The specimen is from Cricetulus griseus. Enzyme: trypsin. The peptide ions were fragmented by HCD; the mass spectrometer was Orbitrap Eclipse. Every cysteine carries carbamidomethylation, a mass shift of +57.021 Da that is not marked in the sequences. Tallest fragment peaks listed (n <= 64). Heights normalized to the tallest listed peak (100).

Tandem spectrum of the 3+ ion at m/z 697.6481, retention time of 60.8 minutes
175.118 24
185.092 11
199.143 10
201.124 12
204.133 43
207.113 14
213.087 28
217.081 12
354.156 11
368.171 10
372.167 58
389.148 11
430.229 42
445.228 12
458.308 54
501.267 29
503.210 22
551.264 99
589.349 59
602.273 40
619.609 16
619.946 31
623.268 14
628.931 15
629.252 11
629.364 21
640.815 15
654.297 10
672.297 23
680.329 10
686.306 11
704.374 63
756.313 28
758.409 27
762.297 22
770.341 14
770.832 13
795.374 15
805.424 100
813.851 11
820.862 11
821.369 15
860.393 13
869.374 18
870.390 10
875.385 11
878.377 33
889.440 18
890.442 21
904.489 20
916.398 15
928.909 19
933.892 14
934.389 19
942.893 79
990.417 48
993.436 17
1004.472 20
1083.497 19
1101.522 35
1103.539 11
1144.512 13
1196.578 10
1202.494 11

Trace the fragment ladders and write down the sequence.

The precursor appears at m/z 697.6481 with charge 3+; its neutral mass is 2089.922 Da.

The y series goes from the C-terminus, and its starting value is water plus a proton (19.018):
y2 204.133: +185.115 = a gap that could be G + K
y4 430.229: +226.096 = a gap that could be E + P
y5 501.267: +71.038 = A
y6 629.364: +128.097 = K
y7 758.409: +129.045 = E
y8 889.440: +131.031 = M
y9 1004.472: +115.032 = D
y10 1101.522: +97.050 = P
Taking the last y ion from MH+ leaves 989.41 = an unread stretch

The b series is read from the N-terminus and starts from a proton (1.007):
b(n) 372.167: +371.160 = an unread stretch
b(n) 503.210: +131.043 = M
b(n) 602.273: +99.063 = V
b(n) 762.297: +160.024 = C(+57.02)
b(n) 875.385: +113.088 = L/I
b(n) 990.417: +115.032 = D
b(n) 1202.494: +212.077 = a gap that could be D + P

Sequence with mass gaps: [gap 371.160]MVCLDPDMEKA[gap 226.096][gap 185.115]. Any L could be I.

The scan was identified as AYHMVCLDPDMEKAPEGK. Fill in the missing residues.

AYH weighs 371.159, for the gap of 371.160.
PE weighs 226.095, for the gap of 226.096.
GK weighs 185.116, for the gap of 185.115.
Its calculated mass is 2089.927 Da, and the precursor gives 2089.922.

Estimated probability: 0.99
Explained peaks: 551.264 y10++; 372.167 b3; 990.417 b8; 204.133 y2; 430.229 y4; 602.273 b5; 1101.522 y10; 501.267 y5; 213.087 int DP; 758.409 y7; 672.297 int PDMEKA; 762.297 b6; 503.210 b4; 629.364 y6; 1004.472 y9; 928.909 y16++; 1083.497 y10-H2O; 889.440 y8; 207.113 a2; 860.393 y15++; 445.228 y8++; 389.148 int CLD; 185.092 int DP-CO; 1202.494 b10; 875.385 b7; 354.156 b3-H2O